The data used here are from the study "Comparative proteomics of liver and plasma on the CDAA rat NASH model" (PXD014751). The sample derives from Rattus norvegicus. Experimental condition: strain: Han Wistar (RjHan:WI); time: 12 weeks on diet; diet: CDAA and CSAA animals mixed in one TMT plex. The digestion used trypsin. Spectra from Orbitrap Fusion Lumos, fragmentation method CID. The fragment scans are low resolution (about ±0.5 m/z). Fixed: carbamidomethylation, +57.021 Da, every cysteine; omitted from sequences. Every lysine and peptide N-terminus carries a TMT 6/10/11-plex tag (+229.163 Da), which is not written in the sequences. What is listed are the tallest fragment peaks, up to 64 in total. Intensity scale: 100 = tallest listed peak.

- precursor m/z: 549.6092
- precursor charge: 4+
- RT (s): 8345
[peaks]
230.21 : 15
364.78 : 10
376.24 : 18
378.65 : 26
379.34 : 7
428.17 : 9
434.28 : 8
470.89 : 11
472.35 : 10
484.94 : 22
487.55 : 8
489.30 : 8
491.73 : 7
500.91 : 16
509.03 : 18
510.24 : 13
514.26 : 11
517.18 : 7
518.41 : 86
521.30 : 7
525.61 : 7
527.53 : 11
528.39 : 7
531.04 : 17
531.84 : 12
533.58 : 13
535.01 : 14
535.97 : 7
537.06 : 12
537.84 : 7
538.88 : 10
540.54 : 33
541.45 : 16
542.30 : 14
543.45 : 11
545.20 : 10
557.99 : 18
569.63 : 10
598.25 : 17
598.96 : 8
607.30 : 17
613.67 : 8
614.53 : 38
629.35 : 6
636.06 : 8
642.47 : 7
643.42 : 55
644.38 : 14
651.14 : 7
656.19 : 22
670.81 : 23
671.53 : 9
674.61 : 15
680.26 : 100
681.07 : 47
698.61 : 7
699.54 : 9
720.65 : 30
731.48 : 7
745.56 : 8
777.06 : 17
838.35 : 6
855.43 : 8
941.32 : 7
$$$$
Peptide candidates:
  RQLEVILNKPGLK (confidence 99%)
Modified residues: only the fixed ones
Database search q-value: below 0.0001
Source protein: Aldo-keto reductase family 1 member D1 (Akr1d1, P31210)
Observed mass: 2194.408 Da
Residues the ladder does not order: R1-Q2, L3-E4, P10-G11
Fragment annotation: 376.24: y1; 378.65: b4²⁺; 428.17: b5²⁺; 472.35: y2-NH3; 484.94: b6²⁺; 489.30: y2; 500.91: y5²⁺; 514.26: b2; 518.41: b9³⁺; 557.99: y6²⁺; 598.25: b8²⁺ or y12-H2O³⁺; 614.53: y7²⁺; 643.42: y4; 644.38: y4+i; 670.81: y8²⁺; 720.65: y9²⁺; 777.06: b9²⁺; 855.43: b5